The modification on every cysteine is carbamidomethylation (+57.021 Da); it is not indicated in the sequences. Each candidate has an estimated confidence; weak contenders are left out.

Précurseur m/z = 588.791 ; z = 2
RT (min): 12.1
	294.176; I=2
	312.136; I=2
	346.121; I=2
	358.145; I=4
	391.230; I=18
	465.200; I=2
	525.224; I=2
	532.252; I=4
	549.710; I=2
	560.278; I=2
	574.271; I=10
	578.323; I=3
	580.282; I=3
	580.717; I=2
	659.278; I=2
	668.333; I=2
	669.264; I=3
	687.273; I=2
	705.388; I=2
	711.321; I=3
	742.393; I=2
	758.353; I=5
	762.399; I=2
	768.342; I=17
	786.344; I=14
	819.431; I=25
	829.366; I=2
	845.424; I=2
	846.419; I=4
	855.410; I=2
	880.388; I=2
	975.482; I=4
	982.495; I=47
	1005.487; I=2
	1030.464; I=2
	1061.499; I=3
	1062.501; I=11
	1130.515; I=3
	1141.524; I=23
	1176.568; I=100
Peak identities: {"294.176": "y2", "391.230": "y3", "705.388": "y7", "762.399": "y8", "819.431": "y9", "982.495": "y10", "560.278": "y11++", "358.145": "b3", "687.273": "b8", "786.344": "b9", "1030.464": "b11", "669.264": "b8-H2O", "768.342": "b9-H2O", "758.353": "a9", "580.282": "precursor-NH3++", "1176.568": "precursor"}
Leading candidate: GHYGGGASVPFK
Confidence: 99%
Other contenders: none in contention
Mods: none
Formula: C54H77N15O15
Monoisotopic mass: 1175.5724 Da
Explained intensity: 72%
Bond coverage: 9 of 11
Taxon: Periconia digitata
Neutral mass: 1175.567 Da
Stretches of unproven order: G6-S8

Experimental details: Taxon: Periconia digitata. Sample conditions: strain: Y3 (CNCM I-4278); material: mycelium. Protease: trypsin. Analysis was carried out on timsTOF Pro.